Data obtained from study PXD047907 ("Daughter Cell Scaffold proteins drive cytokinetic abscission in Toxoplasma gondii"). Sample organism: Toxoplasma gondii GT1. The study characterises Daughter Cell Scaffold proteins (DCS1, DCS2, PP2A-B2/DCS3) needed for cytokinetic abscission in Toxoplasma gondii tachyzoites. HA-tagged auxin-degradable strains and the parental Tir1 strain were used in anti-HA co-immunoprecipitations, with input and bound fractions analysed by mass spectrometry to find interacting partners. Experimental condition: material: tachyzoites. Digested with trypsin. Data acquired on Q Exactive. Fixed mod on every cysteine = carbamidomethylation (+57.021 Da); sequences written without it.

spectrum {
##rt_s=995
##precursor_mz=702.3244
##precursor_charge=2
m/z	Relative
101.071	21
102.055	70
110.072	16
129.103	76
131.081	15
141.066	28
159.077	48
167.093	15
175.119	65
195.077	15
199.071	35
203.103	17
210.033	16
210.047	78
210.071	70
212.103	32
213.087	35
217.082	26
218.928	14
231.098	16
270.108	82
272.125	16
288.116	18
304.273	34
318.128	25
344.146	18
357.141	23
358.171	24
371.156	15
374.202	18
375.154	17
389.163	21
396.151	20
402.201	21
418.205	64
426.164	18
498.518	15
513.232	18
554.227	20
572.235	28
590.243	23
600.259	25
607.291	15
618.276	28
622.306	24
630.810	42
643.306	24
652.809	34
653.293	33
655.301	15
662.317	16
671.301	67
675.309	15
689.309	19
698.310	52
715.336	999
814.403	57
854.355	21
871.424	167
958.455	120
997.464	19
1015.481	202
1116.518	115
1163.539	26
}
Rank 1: ASETGSGVPAENER (99%)
Modified residues: none; Molecular formula: C55H90N18O25; Mass error: +1.3 ppm; Bond coverage: 10 of 13; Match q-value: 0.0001; Source protein: Sec7 domain-containing protein (TGGT1_228660, S7UXX0); Protein positions: 2816-2829; Taxon: Toxoplasma gondii
Peak annotations:
* 175.119 = y1 +R
* 418.205 = y3 +NE
* 618.276 = y5 +AE
* 715.336 = y6 +P
* 814.403 = y7 +V
* 871.424 = y8 +G
* 958.455 = y9 +S
* 1015.481 = y10 +G
* 1116.518 = y11 +T
* 159.077 = b2 +AS
* 288.116 = b3 +E
* 389.163 = b4 +T
* 590.243 = b7 +GSG
* 689.309 = b8 +V
* 698.310 = y6-NH3
* 997.464 = y10-H2O
* 141.066 = b2-H2O
* 270.108 = b3-H2O
* 371.156 = b4-H2O
* 572.235 = b7-H2O
* 671.301 = b8-H2O
* 131.081 = a2
* 199.071 = SE-H2O internal
* 203.103 = ET-CO internal
* 213.087 = ET-H2O internal
* 217.082 = SE internal
* 231.098 = ET internal
* 318.128 = SET internal
* 102.055 = E immonium